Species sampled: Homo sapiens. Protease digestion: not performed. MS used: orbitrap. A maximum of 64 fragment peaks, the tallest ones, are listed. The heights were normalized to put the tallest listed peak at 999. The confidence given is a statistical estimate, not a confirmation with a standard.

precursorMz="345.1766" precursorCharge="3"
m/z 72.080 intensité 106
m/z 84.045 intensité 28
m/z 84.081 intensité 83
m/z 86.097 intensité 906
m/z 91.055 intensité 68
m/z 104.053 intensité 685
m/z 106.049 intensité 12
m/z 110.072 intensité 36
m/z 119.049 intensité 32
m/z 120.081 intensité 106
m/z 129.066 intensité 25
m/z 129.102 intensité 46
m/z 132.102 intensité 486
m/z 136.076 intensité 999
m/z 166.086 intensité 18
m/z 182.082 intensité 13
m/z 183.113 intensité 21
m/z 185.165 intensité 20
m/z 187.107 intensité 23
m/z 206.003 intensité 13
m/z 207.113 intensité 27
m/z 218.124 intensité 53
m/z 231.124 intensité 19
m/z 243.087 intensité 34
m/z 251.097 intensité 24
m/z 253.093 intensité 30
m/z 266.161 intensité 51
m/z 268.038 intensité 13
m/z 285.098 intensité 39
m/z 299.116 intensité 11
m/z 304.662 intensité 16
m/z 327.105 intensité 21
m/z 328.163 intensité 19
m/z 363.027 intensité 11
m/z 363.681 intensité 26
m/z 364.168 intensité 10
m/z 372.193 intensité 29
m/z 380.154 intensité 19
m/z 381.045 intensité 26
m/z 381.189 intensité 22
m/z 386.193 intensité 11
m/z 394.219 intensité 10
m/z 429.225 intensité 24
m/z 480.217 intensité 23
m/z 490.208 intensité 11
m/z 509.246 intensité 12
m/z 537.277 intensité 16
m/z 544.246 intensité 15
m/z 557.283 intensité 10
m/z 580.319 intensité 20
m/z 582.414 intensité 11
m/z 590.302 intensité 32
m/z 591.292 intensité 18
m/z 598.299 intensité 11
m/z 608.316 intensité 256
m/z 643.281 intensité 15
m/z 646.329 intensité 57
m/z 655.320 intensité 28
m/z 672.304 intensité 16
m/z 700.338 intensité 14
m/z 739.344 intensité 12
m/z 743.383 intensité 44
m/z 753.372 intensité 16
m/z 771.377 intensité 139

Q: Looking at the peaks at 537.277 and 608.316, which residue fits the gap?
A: Measured gap 71.039 versus residue mass 71.037: a match to alanine (A).

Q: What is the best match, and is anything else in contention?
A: KHDVGAYML 99%

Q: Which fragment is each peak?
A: 132.10 y_1; 266.16 b_2; 381.19 b_3; 537.28 b_5; 608.32 b_6; 304.66 b_6++; 771.38 b_7; 386.19 b_7++; 590.30 b_6-H2O; 591.29 b_6-NH3; 753.37 b_7-H2O; 580.32 a_6; 743.38 a_7; 129.07 internal GA; 253.09 internal HD; 72.08 imm V; 84.08 imm K-NH3; 86.10 imm L/I; 104.05 imm M; 110.07 imm H; 136.08 imm Y

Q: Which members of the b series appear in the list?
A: b2, b3, b5, b6 and b7.

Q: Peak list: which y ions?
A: y1.

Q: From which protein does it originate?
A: DNA-dependent protein kinase catalytic subunit (PRKDC, P78527), residues 3849 to 3857.

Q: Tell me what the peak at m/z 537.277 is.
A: m/z: 537.277 | Ion: b_5 | Description: the first 5 residues (KHDVG), charge 1+